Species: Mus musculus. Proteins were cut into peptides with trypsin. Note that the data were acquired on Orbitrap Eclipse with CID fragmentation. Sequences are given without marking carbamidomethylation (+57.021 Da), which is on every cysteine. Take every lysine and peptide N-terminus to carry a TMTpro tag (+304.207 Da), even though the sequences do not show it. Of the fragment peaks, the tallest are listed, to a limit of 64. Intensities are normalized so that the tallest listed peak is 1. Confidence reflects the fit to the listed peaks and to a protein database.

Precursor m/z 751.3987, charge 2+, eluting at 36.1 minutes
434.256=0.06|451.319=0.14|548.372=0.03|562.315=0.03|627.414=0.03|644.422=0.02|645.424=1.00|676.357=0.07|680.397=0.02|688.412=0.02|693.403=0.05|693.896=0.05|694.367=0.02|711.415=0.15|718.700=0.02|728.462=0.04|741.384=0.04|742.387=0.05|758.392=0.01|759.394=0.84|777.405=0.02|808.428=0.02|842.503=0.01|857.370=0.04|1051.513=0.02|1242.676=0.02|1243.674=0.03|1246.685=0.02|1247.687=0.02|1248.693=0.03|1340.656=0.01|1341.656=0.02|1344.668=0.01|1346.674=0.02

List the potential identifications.
1. EQNT(ph)PPK (very strong)

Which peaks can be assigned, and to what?
451.319 is y1; 548.372 is y2; 645.424 is y3; 434.256 is b1; 562.315 is b2; 676.357 is b3; 857.370 is b4; 627.414 is y3-H2O; 728.462 is y4-H3PO4; 808.428 is y4-H2O; 842.503 is y5-H3PO4; 1051.513 is y6-NH3; 759.394 is b4-H3PO4; 742.387 is precursor-H2O^2